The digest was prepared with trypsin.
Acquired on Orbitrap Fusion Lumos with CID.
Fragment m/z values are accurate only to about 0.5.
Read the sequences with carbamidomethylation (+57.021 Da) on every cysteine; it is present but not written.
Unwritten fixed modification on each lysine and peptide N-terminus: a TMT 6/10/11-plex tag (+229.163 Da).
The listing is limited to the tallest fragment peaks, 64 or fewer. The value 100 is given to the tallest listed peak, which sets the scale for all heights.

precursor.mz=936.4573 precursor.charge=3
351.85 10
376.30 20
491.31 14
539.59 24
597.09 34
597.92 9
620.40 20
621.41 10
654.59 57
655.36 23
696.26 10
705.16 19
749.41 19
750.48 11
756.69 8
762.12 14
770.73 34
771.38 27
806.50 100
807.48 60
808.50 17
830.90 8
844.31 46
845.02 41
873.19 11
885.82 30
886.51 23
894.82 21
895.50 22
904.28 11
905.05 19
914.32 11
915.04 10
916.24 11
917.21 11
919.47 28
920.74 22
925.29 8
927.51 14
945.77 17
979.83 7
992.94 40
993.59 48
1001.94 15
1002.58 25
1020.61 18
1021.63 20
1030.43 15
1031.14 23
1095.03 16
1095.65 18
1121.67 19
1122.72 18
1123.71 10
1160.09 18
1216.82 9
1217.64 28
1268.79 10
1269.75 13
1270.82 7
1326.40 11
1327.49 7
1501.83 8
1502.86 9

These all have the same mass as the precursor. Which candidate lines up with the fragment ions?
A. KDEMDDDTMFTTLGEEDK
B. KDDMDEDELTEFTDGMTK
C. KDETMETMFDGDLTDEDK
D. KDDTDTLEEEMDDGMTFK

A (KDEMDDDTMFTTLGEEDK). Ion matches (b and y): 21 for A, 8 for B, 10 for C and 5 for D.

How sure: 99%
Matched peaks:
351.85,b_2 2+
376.30,y_1
491.31,y_2
539.59,b_5 2+
597.09,b_6 2+
620.40,y_3
621.41,y_3 iso1
654.59,b_7 2+
705.16,b_8 2+
749.41,y_4
750.48,y_4 iso1
770.73,b_9 2+
806.50,y_5
807.48,y_5 iso1
844.31,b_10 2+
919.47,y_6
979.83,y_15-H2O 2+
992.94,b_13-NH3 2+ or b_13-H2O 2+
1002.58,y_7-H2O
1020.61,y_7
1121.67,y_8
1216.82,b_17 2+
1268.79,y_9